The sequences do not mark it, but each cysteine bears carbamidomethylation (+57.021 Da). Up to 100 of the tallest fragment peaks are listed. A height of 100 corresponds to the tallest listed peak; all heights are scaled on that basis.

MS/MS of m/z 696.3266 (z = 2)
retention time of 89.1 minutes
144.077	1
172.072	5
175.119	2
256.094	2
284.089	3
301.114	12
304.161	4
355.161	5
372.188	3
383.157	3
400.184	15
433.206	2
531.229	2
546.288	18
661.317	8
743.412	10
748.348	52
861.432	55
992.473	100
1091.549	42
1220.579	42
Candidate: (+43.01)-QEVMISDLEER
Est. probability: 70%
Other possibilities: none
What each peak is:
- y8, 992.473
- y7, 861.432
- y6, 748.348
- y10, 1220.579
- y9, 1091.549
- y4, 546.288
- b3, 400.184
- b2, 301.114
- y5, 661.317
- b1, 172.072
- y2, 304.161
- b2-NH3, 284.089
- b3-NH3, 383.157
- a3, 372.188
- y1, 175.119
- b4, 531.229
- y3, 433.206
- a1, 144.077

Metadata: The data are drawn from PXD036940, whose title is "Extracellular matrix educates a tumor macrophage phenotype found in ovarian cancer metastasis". In terms of species, the sample is from Homo sapiens. The sample: clinical group: ovarian cancer metastasis; extract: ECM enrichment, urea solubilization, trypsin digest. Digested with trypsin. The mass spectrometer was Q Exactive.